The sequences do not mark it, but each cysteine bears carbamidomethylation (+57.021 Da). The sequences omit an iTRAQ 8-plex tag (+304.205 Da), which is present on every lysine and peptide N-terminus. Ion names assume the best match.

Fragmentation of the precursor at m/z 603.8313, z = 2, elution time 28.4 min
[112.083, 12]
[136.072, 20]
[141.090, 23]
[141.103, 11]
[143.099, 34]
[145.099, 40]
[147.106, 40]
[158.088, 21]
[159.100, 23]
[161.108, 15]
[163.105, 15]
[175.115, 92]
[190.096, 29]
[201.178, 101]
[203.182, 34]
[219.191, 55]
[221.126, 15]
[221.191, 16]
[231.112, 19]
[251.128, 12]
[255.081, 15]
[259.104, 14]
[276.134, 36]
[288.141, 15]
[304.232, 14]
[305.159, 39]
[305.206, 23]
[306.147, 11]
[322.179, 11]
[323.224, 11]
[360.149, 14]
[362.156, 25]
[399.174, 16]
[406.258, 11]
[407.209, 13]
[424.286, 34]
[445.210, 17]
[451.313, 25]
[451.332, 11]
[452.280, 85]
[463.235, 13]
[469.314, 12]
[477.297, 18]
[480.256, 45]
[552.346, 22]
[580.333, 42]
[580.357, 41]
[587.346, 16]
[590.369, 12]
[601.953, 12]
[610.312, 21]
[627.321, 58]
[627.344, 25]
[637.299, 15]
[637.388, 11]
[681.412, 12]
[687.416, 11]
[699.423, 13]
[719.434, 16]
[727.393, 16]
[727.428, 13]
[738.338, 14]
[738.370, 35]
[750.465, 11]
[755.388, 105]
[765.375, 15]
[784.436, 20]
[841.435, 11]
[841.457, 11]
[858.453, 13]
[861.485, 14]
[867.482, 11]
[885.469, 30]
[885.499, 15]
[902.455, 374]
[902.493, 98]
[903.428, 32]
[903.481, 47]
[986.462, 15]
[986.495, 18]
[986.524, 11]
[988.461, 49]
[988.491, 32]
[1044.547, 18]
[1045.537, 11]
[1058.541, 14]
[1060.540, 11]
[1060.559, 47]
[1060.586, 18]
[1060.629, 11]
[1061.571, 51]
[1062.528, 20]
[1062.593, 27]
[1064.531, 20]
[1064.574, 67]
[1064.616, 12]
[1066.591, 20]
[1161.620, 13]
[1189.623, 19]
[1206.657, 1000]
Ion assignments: y2-NH3 305.159 | a1 424.286 | b1 452.280 | y4-NH3 463.235 | y4 480.256 | a2 552.346 | b2 580.333 | y5 627.321 | a3 699.423 | y6-NH3 738.370 | y6 755.388 | b4 784.436 | b5-H2O 867.482 | b5 885.469 | p 1206.657
Best candidate: FQFGTFR
Confidence: 0.90
Runners-up: none in contention
Modifications: only the fixed ones | Elemental formula: C51[13C]7H83N14[15N]O13 | Bond coverage: 5 of 6 | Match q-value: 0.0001 | Neutral mass: 1205.648 Da

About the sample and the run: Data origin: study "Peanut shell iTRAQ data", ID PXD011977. The origin of the sample is Arachis hypogaea. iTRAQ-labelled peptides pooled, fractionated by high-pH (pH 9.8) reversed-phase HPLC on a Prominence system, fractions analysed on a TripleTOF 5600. Sample conditions: run type: fraction series; material: shell; extract: high-pH reversed-phase peptide fraction; itraq channels: mixed treatment conditions. The digestion used trypsin. Source instrument: TripleTOF 5600.